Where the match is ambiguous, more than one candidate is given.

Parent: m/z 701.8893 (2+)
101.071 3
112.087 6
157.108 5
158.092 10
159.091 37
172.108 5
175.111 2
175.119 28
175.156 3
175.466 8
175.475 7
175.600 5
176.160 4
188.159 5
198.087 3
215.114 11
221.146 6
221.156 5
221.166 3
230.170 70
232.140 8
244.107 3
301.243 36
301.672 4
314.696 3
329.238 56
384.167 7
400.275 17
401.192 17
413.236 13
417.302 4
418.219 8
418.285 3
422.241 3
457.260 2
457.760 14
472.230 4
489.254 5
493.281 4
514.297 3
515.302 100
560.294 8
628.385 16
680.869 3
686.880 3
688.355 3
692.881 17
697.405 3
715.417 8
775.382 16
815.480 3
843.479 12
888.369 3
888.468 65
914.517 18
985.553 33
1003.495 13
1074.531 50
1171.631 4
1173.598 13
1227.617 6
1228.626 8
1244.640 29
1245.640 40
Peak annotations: y1 175.119, y2 232.140, y3 418.219, y4 489.254, y5 560.294, y6 688.355, y7 775.382, y8 888.468, y9 1003.495, y10 1074.531, b1 329.238, b2 400.275, b3 515.302, b4 628.385, b5 715.417, b6 843.479, b7 914.517, b8 985.553, b9 1171.631, y1-H2O 157.108, y1-NH3 158.092, y2-NH3 215.114, y3-NH3 401.192, y4-NH3 472.230, b5-H2O 697.405, a1 301.243, a6 815.480, prec-H2O^2+ 692.881, int(WG) 244.107, Imm-Q 101.071, Imm-R-NH3 112.087, Imm-W 159.091, tag ion 230.170
Candidate: [TMT6plex]-VADISQAAWGR
Certainty: 0.99
Other candidates: none in contention
Formula: C59[13C]4H100N17[15N]O18 | Precursor error: +5.2 ppm | Source protein: Adenosylhomocysteinase (ahcY, A0A6P1ZNC1) | Organism: Oceanidesulfovibrio marinus | Stretches of unproven order: none

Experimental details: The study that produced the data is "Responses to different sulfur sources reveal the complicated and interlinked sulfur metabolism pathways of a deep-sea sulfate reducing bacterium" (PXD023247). The material is from Oceanidesulfovibrio marinus. Experimental condition: run type: fraction series; strain: CS1; material: cells. Cleavage enzyme: trypsin. Acquired on Q Exactive Plus with HCD.